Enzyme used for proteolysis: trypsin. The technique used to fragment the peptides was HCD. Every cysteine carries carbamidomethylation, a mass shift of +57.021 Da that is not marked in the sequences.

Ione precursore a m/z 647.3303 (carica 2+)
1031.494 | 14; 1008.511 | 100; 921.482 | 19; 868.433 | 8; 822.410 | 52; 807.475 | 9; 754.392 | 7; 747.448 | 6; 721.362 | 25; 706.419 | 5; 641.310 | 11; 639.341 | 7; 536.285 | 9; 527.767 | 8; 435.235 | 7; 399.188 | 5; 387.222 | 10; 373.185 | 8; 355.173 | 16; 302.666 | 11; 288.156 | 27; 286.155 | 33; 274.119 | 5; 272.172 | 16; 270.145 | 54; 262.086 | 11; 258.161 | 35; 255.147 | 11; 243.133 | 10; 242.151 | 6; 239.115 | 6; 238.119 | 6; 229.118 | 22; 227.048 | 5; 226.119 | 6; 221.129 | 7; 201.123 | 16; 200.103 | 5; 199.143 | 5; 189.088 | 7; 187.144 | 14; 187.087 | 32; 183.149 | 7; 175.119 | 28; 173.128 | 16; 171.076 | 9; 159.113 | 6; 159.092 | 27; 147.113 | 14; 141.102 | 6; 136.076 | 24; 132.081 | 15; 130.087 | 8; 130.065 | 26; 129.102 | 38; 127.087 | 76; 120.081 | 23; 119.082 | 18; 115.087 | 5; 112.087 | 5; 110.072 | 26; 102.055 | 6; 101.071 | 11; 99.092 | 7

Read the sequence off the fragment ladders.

The precursor's neutral mass is 1292.646 Da, given m/z 647.3303 and charge 2+.

y series, read from the C-terminus, beginning at water plus a proton (19.018):
y1 175.119: +156.101 = R
y2 272.172: +97.053 = P
y3 435.235: +163.063 = Y
y4 536.285: +101.050 = T
y6 721.362: +185.077 = maybe A + N, or G + Q; order not shown
y7 822.410: +101.048 = T
y8 921.482: +99.072 = V
y9 1008.511: +87.029 = S
From the last y ion to the intact peptide (MH+): 285.14 = maybe E + R, or V + W; order not shown

Start at 1.007 (a proton) and follow the b series from the N-terminus:
b2 286.155: +285.148 = maybe E + R, or V + W; order not shown
b3 373.185: +87.030 = S

Result: [gap 285.148]SVT[gap 185.077]TYPR, incomplete where a mass is shown.

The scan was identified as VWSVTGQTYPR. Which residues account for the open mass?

285.148 Da is VW, whose residues add up to 285.148.
185.077 Da is GQ, whose residues add up to 185.080.
Peptide mass: 1292.651 Da (calculated).

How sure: 99%
Fragment matches:
imm(Q) 101.071
imm(R-NH3) 112.087
imm(Y) 136.076
imm(W) 159.092
y(1) 175.119
y(2)-NH3 255.147
a(2) 258.161
internal SVT-H2O 270.145
y(2) 272.172
b(2) 286.155
internal SVT 288.156
b(3)-H2O 355.173
b(3) 373.185
y(3) 435.235
y(4) 536.285
y(6) 721.362
y(7) 822.410
y(8) 921.482
y(9) 1008.511